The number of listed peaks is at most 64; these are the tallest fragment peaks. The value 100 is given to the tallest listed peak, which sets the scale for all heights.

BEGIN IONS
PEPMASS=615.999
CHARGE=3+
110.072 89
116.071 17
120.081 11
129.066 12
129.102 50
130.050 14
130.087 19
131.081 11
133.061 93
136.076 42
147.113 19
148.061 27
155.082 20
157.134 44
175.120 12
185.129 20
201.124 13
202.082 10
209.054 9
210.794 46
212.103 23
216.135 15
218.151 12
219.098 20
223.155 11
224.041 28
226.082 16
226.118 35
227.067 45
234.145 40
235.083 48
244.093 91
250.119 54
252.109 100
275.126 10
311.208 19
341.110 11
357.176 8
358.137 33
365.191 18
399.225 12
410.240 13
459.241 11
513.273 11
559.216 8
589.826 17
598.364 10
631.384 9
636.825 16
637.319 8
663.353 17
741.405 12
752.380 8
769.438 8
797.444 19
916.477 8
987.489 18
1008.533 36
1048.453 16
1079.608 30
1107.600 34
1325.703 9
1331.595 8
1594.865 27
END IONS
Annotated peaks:
- y(1) +K, 147.113
- y(2) +S, 234.145
- y(6), 631.384
- y(9)++ +HEQ, 513.273
- y(13)++, 741.405
- y(14) +I, 1594.865
- b(2) +NH, 252.109
- b(3) +I, 365.191
- b(11)++, 636.825
- y(1)-H2O, 129.102
- y(1)-NH3, 130.087
- y(2)-H2O, 216.135
- b(2)-NH3, 235.083
- H immonium, 110.072
Ranking: {"NHILETLHEQGINISK": 0.90}
Formula: C80H132N24O26 | Cleavages seen: 7 of 15

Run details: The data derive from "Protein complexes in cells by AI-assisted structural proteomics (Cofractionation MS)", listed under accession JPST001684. The sample is from Bacillus subtilis subsp. subtilis str. 168. The digest was prepared with trypsin. The experiment used Q Exactive as its mass spectrometer.